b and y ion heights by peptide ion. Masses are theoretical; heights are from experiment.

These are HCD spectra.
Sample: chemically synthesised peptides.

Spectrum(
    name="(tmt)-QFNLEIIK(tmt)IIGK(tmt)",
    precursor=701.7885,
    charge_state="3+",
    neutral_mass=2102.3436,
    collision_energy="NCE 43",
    peakList=[(120.081, 60, "Imm-F"), (330.236, 530, "y4^2+"), (358.229, 1000, "b1"), (376.276, 360, "y1"), (433.297, 920, "y2"), (505.297, 240, "b2"), (508.865, 190, "y5^2+"), (546.381, 650, "y3"), (565.407, 160, "y6^2+"), (619.340, 380, "b3"), (621.949, 130, "y7^2+"), (659.465, 380, "y4"), (686.471, 90, "y8^2+"), (722.950, 400, "b8^2+"), (732.424, 200, "b4"), (743.013, 50, "y9^2+"), (779.492, 150, "b9^2+"), (800.034, 60, "y10^2+"), (836.034, 50, "b10^2+"), (861.467, 500, "b5"), (864.545, 20, "b11^2+"), (873.568, 130, "y11^2+"), (1016.723, 100, "y5"), (1087.635, 150, "b7"), (1129.807, 60, "y6"), (1242.891, 20, "y7"), (1371.934, 20, "y8")]
)

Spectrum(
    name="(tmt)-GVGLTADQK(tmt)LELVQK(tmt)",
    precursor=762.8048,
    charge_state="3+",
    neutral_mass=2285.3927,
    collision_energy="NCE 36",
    peakList=[(287.192, 175, "b1"), (376.276, 316, "y1"), (386.260, 228, "b2"), (443.282, 123, "b3"), (504.334, 404, "y2"), (556.366, 158, "b4"), (603.403, 281, "y3"), (657.413, 123, "b5"), (658.439, 123, "y7^2+"), (664.901, 333, "b9^2+"), (716.487, 263, "y4"), (721.443, 175, "b10^2+"), (722.469, 1000, "y8^2+"), (728.450, 123, "b6"), (779.982, 70, "y9^2+"), (785.964, 526, "b11^2+"), (815.501, 105, "y10^2+"), (842.506, 368, "b12^2+"), (843.477, 842, "b7"), (845.529, 228, "y5"), (866.024, 123, "y11^2+"), (892.040, 263, "b13^2+"), (922.567, 70, "y12^2+"), (951.077, 228, "y13^2+"), (956.069, 88, "b14^2+"), (958.613, 193, "y6"), (971.536, 70, "b8"), (1000.611, 88, "y14^2+")]
)

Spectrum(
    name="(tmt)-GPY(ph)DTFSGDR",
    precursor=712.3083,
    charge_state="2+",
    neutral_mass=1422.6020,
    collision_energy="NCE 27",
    peakList=[(175.119, 790, "y1"), (287.192, 490, "b1"), (290.146, 50, "y2"), (347.167, 130, "y3"), (434.199, 170, "y4"), (569.216, 90, "y9^2+"), (581.268, 70, "y5"), (627.274, 30, "b3"), (682.315, 1000, "y6"), (742.301, 990, "b4"), (843.349, 60, "b5"), (990.417, 110, "b6"), (1077.449, 50, "b7"), (1137.425, 230, "y9"), (1249.498, 390, "b9")]
)

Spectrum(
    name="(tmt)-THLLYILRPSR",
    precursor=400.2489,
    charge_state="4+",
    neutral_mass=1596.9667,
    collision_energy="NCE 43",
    peakList=[(175.119, 380, "y1"), (234.642, 150, "b2^2+"), (258.156, 30, "y4^2+"), (262.151, 70, "y2"), (291.184, 50, "b3^2+"), (314.698, 70, "y5^2+"), (331.218, 980, "b1"), (347.726, 20, "b4^2+"), (359.204, 530, "y3"), (371.240, 90, "y6^2+"), (452.772, 240, "y7^2+"), (468.277, 1000, "b2"), (509.314, 170, "y8^2+"), (565.856, 30, "y9^2+"), (581.361, 120, "b3"), (628.389, 30, "y5"), (694.445, 30, "b4"), (741.473, 20, "y6")]
)

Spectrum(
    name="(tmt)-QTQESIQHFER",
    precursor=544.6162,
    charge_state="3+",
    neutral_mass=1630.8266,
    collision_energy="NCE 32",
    peakList=[(120.081, 30, "Imm-F"), (175.119, 260, "y1"), (294.648, 220, "y4^2+"), (304.162, 90, "y2"), (358.229, 100, "b1"), (415.219, 70, "y6^2+"), (451.230, 390, "y3"), (458.735, 130, "y7^2+"), (459.276, 160, "b2"), (523.257, 30, "y8^2+"), (587.335, 330, "b3"), (588.289, 720, "y4"), (591.309, 70, "b8^2+"), (637.810, 20, "y10^2+"), (664.843, 20, "b9^2+"), (716.347, 1000, "y5"), (729.365, 80, "b10^2+"), (803.410, 540, "b5"), (829.432, 190, "y6"), (916.494, 360, "b6"), (1044.552, 160, "b7"), (1045.506, 160, "y8"), (1274.612, 20, "y10")]
)

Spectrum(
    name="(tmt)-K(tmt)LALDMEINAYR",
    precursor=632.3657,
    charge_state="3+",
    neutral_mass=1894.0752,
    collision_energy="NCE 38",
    peakList=[(175.119, 1000, "y1"), (294.218, 210, "b1^2+"), (338.182, 60, "y2"), (350.760, 280, "b2^2+"), (386.278, 430, "b3^2+"), (409.219, 180, "y3"), (442.820, 120, "b4^2+"), (500.334, 980, "b5^2+"), (523.262, 60, "y4"), (565.854, 190, "b6^2+"), (587.428, 70, "b1"), (630.375, 720, "b7^2+"), (636.346, 200, "y5"), (686.917, 120, "b8^2+"), (743.939, 140, "b9^2+"), (765.389, 90, "y6"), (779.457, 60, "b10^2+"), (860.989, 80, "b11^2+"), (896.429, 320, "y7"), (1011.456, 130, "y8"), (1124.541, 110, "y9"), (1195.578, 80, "y10"), (1308.662, 70, "y11")]
)

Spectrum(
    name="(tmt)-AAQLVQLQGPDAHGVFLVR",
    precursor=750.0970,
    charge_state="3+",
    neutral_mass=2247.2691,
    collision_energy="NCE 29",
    peakList=[(175.119, 160, "y1"), (274.187, 40, "y2"), (301.207, 50, "b1"), (372.244, 70, "b2"), (387.271, 50, "y3"), (414.248, 160, "y7^2+"), (449.767, 110, "y8^2+"), (500.303, 460, "b3"), (507.280, 20, "y9^2+"), (534.340, 130, "y4"), (555.806, 270, "y10^2+"), (584.317, 420, "y11^2+"), (613.387, 1000, "b4"), (633.408, 60, "y5"), (648.346, 40, "y12^2+"), (690.430, 470, "y6"), (704.888, 100, "y13^2+"), (712.456, 820, "b5"), (768.918, 20, "y14^2+"), (779.931, 70, "b13^2+"), (808.441, 60, "b14^2+"), (818.452, 20, "y15^2+"), (827.489, 320, "y7"), (840.514, 820, "b6"), (857.976, 70, "b15^2+"), (898.526, 300, "y8"), (931.510, 50, "b16^2+"), (953.598, 300, "b7"), (974.542, 10, "y18^2+"), (988.052, 40, "b17^2+"), (1013.553, 80, "y9"), (1037.586, 30, "b18^2+"), (1081.657, 210, "b8"), (1110.605, 410, "y10"), (1138.678, 130, "b9"), (1167.627, 890, "y11"), (1295.686, 260, "y12"), (1350.758, 40, "b11"), (1408.770, 160, "y13"), (1421.795, 40, "b12"), (1536.828, 70, "y14"), (1635.897, 10, "y15")]
)

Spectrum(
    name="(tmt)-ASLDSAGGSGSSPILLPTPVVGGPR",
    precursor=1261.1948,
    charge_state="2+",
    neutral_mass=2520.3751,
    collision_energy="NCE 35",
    peakList=[(175.119, 30, "y1"), (272.172, 40, "y2"), (301.207, 200, "b1"), (329.193, 40, "y3"), (386.215, 130, "y4"), (388.239, 210, "b2"), (485.283, 80, "y5"), (501.323, 140, "b3"), (616.350, 950, "b4"), (681.404, 230, "y7"), (703.382, 250, "b5"), (774.419, 240, "b6"), (782.452, 50, "y8"), (831.441, 130, "b7"), (879.505, 1000, "y9"), (888.462, 150, "b8"), (975.494, 150, "b9"), (992.589, 300, "y10"), (1032.516, 80, "b10"), (1105.673, 210, "y11"), (1119.548, 140, "b11"), (1206.580, 310, "b12"), (1218.757, 30, "y12"), (1303.633, 30, "b13"), (1315.810, 430, "y13"), (1402.842, 160, "y14"), (1416.717, 220, "b14"), (1489.874, 100, "y15"), (1529.801, 270, "b15"), (1546.895, 120, "y16"), (1633.927, 90, "y17"), (1642.885, 280, "b16"), (1690.949, 100, "y18"), (1747.970, 250, "y19"), (1819.007, 110, "y20"), (1840.985, 50, "b18"), (1906.039, 400, "y21")]
)

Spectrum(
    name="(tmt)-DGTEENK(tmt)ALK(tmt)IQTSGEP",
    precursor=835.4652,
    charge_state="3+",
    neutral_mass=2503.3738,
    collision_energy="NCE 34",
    peakList=[(116.071, 606, "y1"), (345.197, 1000, "b1"), (402.219, 91, "b2"), (503.266, 91, "b3"), (616.830, 364, "b7^2+"), (632.309, 364, "b4"), (652.348, 515, "b8^2+"), (708.890, 303, "b9^2+"), (761.352, 273, "b5"), (872.522, 151, "y12^2+"), (875.394, 91, "b6"), (887.519, 364, "b10^2+"), (937.043, 121, "y13^2+"), (944.061, 182, "b11^2+"), (1008.091, 121, "b12^2+"), (1052.089, 91, "y15^2+"), (1080.599, 151, "y16^2+"), (1088.615, 121, "y8"), (1102.130, 121, "b14^2+"), (1195.162, 91, "b16^2+")]
)

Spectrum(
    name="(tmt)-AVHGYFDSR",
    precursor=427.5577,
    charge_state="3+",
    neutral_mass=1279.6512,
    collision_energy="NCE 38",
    peakList=[(175.119, 240, "y1"), (262.151, 690, "y2"), (269.171, 480, "b3^2+"), (297.682, 270, "b4^2+"), (301.207, 530, "b1"), (377.178, 90, "y3"), (379.213, 30, "b5^2+"), (400.276, 1000, "b2"), (441.199, 30, "y7^2+"), (510.261, 20, "b7^2+"), (524.246, 170, "y4"), (537.335, 40, "b3"), (594.356, 80, "b4"), (687.310, 90, "y5"), (744.331, 240, "y6"), (881.390, 20, "y7")]
)

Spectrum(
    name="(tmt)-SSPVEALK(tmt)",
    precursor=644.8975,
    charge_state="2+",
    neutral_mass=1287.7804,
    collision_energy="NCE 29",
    peakList=[(317.202, 430, "b1"), (376.276, 480, "y1"), (404.234, 870, "b2"), (486.800, 60, "y7^2+"), (489.360, 240, "y2"), (560.397, 530, "y3"), (600.355, 200, "b4"), (689.440, 250, "y4"), (729.398, 480, "b5"), (800.435, 260, "b6"), (885.561, 1000, "y6"), (913.519, 430, "b7"), (972.593, 420, "y7")]
)

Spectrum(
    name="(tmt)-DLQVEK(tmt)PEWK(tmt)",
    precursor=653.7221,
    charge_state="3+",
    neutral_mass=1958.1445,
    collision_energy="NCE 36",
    peakList=[(345.197, 754, "b1"), (346.202, 62, "y3^2+"), (376.276, 354, "y1"), (458.281, 215, "b2"), (562.355, 338, "y2"), (573.358, 508, "y5^2+"), (586.358, 938, "b6^2+"), (634.884, 46, "b7^2+"), (637.879, 185, "y6^2+"), (685.408, 292, "b4"), (687.413, 185, "y7^2+"), (691.398, 123, "y3"), (699.406, 308, "b8^2+"), (751.443, 138, "y8^2+"), (788.450, 1000, "y4"), (792.445, 46, "b9^2+"), (807.985, 539, "y9^2+"), (814.451, 354, "b5"), (1171.709, 62, "b6")]
)

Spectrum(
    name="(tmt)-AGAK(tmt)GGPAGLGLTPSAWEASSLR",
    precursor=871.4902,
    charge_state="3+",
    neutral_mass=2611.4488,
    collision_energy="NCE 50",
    peakList=[(175.119, 1000, "y1"), (288.203, 150, "y2"), (301.207, 500, "b1"), (358.229, 450, "b2"), (375.235, 130, "y3"), (393.766, 100, "b4^2+"), (422.276, 150, "b5^2+"), (429.266, 420, "b3"), (450.787, 800, "b6^2+"), (462.267, 130, "y4"), (499.313, 110, "b7^2+"), (533.304, 560, "y5"), (534.832, 580, "b8^2+"), (563.343, 960, "b9^2+"), (619.885, 290, "b10^2+"), (648.395, 490, "b11^2+"), (662.347, 200, "y6"), (704.937, 80, "b12^2+"), (755.461, 40, "b13^2+"), (786.524, 160, "b4"), (843.545, 110, "b5"), (848.426, 150, "y7"), (900.567, 170, "b6"), (919.463, 130, "y8"), (1006.495, 170, "y9"), (1068.657, 90, "b8"), (1103.548, 300, "y10"), (1125.678, 110, "b9"), (1204.596, 30, "y11"), (1238.762, 30, "b10"), (1295.784, 60, "b11"), (1374.701, 40, "y13")]
)

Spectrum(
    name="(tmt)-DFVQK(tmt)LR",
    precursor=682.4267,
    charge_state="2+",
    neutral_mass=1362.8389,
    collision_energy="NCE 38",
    peakList=[(175.119, 500, "y1"), (288.203, 70, "y2"), (345.197, 540, "b1"), (387.263, 20, "y4^2+"), (492.266, 220, "b2"), (510.332, 1000, "y6^2+"), (538.829, 190, "b5^2+"), (591.334, 160, "b3"), (595.371, 200, "b6^2+"), (645.461, 70, "y3"), (719.393, 140, "b4"), (773.519, 110, "y4"), (872.588, 80, "y5"), (1019.656, 350, "y6"), (1076.651, 100, "b5")]
)